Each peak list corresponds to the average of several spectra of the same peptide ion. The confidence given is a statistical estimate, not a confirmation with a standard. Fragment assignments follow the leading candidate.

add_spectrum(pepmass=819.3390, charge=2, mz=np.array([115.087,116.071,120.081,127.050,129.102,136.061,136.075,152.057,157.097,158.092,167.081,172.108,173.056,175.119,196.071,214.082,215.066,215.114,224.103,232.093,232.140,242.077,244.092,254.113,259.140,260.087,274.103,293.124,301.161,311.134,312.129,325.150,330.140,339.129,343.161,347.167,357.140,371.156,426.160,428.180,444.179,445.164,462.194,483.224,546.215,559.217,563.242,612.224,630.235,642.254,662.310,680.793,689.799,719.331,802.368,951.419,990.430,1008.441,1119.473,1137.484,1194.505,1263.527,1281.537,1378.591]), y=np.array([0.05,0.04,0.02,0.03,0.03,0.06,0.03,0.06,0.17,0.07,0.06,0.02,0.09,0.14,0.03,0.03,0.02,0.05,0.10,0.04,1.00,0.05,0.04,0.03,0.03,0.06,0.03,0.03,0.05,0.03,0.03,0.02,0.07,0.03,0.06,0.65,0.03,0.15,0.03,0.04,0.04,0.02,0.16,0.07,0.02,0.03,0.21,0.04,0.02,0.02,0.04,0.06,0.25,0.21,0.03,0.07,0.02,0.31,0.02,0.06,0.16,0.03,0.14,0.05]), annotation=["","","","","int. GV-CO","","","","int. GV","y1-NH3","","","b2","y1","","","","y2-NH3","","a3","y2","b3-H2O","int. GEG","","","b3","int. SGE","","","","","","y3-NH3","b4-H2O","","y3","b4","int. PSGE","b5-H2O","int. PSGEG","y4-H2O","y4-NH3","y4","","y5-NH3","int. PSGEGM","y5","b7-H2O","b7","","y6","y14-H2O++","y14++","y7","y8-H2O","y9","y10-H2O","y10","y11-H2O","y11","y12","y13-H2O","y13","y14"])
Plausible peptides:
1. N[+0.9840]GSPSGEGMTGVTN[+0.9840]N[+0.9840]GR	firm
PTMs: deamidation on N1, deamidation on N14 and deamidation on N15 | Chemical formula: C62H100N20O30S | Matched intensity: 83% | Bonds covered: 14 of 16 | Residues whose order the peaks leave open: N1-G2, M9-T10

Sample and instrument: In terms of species, the sample is from Escherichia coli. Fragmentation was carried out by HCD.